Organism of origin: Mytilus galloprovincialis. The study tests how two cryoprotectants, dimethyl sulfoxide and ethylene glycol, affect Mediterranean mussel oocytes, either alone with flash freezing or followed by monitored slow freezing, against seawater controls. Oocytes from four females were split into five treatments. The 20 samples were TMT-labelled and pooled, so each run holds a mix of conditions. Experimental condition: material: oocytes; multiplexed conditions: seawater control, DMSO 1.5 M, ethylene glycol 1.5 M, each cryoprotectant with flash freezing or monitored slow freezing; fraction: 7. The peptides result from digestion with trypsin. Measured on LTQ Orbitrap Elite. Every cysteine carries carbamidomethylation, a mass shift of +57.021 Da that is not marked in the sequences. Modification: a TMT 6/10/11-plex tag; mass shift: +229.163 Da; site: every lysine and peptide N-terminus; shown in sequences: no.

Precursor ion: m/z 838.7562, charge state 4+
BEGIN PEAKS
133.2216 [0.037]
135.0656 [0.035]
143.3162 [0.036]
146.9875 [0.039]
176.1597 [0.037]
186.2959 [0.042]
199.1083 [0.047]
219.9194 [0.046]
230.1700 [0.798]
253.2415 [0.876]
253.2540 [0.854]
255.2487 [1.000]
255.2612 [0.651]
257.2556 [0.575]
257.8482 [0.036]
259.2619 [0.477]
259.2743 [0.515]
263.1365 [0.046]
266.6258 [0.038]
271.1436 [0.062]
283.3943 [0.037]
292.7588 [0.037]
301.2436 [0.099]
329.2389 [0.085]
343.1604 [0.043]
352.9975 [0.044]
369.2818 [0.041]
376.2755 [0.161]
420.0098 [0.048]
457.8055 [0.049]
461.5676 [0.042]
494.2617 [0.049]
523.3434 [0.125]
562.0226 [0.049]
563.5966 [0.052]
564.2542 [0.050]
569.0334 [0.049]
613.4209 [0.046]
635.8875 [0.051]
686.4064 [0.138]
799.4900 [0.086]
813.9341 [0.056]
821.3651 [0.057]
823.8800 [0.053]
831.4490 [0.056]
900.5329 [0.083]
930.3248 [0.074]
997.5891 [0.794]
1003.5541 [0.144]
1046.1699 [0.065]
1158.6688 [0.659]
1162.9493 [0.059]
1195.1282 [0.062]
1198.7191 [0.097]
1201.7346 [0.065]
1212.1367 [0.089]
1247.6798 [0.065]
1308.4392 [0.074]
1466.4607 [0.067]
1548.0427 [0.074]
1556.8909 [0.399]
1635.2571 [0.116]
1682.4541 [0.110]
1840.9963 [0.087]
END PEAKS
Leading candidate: VLKDEDILGDLGLASKPTLYFK (confidence 90%)
Calculated monoisotopic mass: 3350.9877 Da
Precursor mass error: +2.4 ppm
Taxon: Mytilus galloprovincialis
Neutral mass: 3350.996 Da
Peak identities: 230.1700 -> cleaved tag, 301.2436 -> a1, 329.2389 -> b1, 343.1604 -> internal GDLG, 376.2755 -> y1, 457.8055 -> b4(2+), 523.3434 -> y2, 686.4064 -> y3, 799.4900 -> y4, 900.5329 -> y5, 997.5891 -> y6, 1158.6688 -> b6, 1556.8909 -> b10